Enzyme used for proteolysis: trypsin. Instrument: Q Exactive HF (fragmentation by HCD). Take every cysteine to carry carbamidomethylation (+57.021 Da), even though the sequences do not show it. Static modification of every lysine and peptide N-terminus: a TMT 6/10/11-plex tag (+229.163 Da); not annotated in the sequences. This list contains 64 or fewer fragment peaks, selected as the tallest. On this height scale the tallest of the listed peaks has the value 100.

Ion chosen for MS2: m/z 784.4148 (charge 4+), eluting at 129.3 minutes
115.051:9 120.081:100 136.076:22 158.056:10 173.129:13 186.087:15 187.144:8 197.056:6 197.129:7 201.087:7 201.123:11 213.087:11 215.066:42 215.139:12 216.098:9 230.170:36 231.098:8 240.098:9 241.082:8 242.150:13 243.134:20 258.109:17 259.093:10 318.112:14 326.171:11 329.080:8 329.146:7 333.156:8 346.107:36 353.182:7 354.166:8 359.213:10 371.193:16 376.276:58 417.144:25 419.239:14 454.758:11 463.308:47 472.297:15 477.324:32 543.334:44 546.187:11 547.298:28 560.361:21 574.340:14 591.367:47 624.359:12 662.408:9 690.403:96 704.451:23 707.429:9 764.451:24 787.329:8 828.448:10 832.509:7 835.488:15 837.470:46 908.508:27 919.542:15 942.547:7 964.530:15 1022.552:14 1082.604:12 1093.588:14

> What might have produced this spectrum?
1) ELAFFANALEEVSIETIEAGFM[+15.9949]TK, 99%

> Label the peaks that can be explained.
376.276: y1, 477.324: y2, 624.359: y3, 828.448: y5, 359.213: b1, 472.297: b2, 543.334: b3, 690.403: b4, 837.470: b5, 908.508: b6, 1022.552: b7, 1093.588: b8, 560.361: y3-CH4SO, 707.429: y4-CH4SO, 764.451: y5-CH4SO, 835.488: y6-CH4SO, 964.530: y7-CH4SO, 662.408: a4, 240.098: internal EAG-H2O, 258.109: internal EAG, 333.156: internal FAN, 371.193: internal IEAG, 120.081: imm(F), 230.170: intact tag

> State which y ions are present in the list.
y1, y2, y3 and y5.

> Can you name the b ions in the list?
b1, b2, b3, b4, b5, b6, b7 and b8.